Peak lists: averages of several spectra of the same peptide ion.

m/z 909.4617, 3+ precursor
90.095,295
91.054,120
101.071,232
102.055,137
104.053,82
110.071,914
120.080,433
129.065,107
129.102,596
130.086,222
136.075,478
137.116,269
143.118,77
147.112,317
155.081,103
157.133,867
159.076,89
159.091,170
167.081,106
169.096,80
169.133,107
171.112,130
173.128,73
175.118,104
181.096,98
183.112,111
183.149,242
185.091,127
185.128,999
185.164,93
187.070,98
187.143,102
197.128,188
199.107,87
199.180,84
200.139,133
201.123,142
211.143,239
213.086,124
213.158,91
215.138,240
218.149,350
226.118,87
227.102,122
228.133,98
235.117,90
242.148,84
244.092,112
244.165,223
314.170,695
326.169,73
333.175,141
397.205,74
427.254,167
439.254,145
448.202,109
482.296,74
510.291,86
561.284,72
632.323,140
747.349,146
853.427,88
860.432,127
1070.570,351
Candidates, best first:
- AIELLGTM[+15.9949]QGGY[+42.0106]NIHPLIDALDDAK | very likely, 95%
Mods: oxidation on M8 and acetylation on Y12
Share of listed intensity explained: 67%
Protein match: Aconitate hydratase B (acnB, P36683)
Protein's organism: Escherichia coli
Peaks accounted for: 101.071 immonium Q, 102.055 immonium E, 104.053 immonium M, 110.071 immonium H, 129.102 y1-H2O, 130.086 y1-NH3, 136.075 immonium Y, 143.118 internal LG-CO, 147.112 y1, 157.133 a2, 159.076 internal GT, 171.112 internal LG, 183.149 internal PL-CO, 185.128 b2, 187.070 internal DA, 200.139 y2-H2O, 201.123 y2-NH3, 211.143 internal PL, 218.149 y2, 228.133 internal NI, 235.117 internal HP, 314.170 b3, 333.175 y3, 427.254 b4, 439.254 internal PLID, 448.202 y4, 510.291 internal PLIDA, 561.284 y5, 632.323 y6, 747.349 y7, 860.432 y8, 1070.570 y10

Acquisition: The sample originates from Escherichia coli. Fragmentation | HCD.